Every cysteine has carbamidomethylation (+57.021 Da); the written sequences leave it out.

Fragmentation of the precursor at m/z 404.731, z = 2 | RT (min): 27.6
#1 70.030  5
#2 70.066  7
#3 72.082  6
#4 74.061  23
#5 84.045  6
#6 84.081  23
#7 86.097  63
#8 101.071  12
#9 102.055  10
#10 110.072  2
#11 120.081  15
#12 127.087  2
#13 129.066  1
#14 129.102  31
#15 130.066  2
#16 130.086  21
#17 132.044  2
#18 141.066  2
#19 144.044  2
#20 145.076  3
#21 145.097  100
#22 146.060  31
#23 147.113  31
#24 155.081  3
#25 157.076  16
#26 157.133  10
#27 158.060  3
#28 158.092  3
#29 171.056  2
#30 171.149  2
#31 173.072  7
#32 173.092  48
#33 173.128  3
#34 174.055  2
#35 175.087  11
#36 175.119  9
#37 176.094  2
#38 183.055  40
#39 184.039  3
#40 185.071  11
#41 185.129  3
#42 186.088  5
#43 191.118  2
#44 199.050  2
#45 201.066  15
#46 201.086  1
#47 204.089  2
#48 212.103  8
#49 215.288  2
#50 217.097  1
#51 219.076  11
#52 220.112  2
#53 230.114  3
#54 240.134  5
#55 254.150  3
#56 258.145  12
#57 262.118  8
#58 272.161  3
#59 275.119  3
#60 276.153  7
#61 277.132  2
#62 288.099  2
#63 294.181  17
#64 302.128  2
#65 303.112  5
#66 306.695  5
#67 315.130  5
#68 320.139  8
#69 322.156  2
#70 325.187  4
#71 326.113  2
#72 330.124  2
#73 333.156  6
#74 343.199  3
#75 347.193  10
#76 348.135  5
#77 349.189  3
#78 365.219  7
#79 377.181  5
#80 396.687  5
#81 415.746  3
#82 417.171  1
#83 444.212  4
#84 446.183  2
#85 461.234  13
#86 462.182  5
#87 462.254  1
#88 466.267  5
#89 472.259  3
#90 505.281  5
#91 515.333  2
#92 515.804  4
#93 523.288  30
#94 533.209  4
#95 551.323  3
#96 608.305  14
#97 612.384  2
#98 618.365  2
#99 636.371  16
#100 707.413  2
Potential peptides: {"TAIGTAFK": "99%"}
Modifications: none
Theoretical neutral mass: 807.4491 Da
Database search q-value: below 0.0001
Observed mass: 807.447 Da
Residues whose order the peaks leave open: none
Ions assigned: 147.113 (y(1)), 294.181 (y(2)), 365.219 (y(3)), 466.267 (y(4)), 523.288 (y(5)), 636.371 (y(6)), 707.413 (y(7)), 173.092 (b(2)), 343.199 (b(4)), 129.102 (y(1)-H2O), 130.086 (y(1)-NH3), 505.281 (y(5)-H2O), 618.365 (y(6)-H2O), 155.081 (b(2)-H2O), 325.187 (b(4)-H2O), 74.061 (a(1)), 145.097 (a(2)), 157.133 (int. AI-CO), 185.129 (int. AI), 212.103 (int. GTA-H2O), 230.114 (int. GTA), 254.150 (int. IGT-H2O), 272.161 (int. IGT), 377.181 (int. GTAF), 84.081 (immonium K-NH3), 86.097 (immonium L/I), 120.081 (immonium F)

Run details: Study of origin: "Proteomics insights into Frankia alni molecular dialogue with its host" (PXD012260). The sample under study is from Frankia alni ACN14a. The proteins had been digested by trypsin. Data acquired on Q Exactive.